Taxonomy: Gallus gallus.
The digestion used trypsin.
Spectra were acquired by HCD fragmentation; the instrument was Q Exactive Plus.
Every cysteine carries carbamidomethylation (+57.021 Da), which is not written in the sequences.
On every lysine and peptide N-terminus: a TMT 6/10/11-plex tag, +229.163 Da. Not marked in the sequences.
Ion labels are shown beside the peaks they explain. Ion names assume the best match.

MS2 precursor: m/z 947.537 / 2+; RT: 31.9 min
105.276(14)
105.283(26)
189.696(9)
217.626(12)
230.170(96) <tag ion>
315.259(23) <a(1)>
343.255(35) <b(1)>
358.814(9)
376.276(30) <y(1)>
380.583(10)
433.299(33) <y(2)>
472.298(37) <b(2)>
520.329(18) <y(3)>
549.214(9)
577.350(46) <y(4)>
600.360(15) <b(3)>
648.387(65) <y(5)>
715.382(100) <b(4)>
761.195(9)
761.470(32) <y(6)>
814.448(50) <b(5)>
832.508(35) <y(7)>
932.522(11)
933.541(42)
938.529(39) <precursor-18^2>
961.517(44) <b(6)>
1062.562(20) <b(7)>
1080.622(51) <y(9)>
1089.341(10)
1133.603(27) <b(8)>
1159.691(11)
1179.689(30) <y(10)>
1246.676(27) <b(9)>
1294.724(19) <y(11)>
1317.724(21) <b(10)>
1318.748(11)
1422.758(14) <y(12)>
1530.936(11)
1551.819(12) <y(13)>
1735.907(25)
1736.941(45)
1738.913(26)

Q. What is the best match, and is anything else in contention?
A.
* LEQDVFTALAGSGK (confident)

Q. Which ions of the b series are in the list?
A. b1, b2, b3, b4, b5, b6, b7, b8, b9 and b10.

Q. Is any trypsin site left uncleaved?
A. None.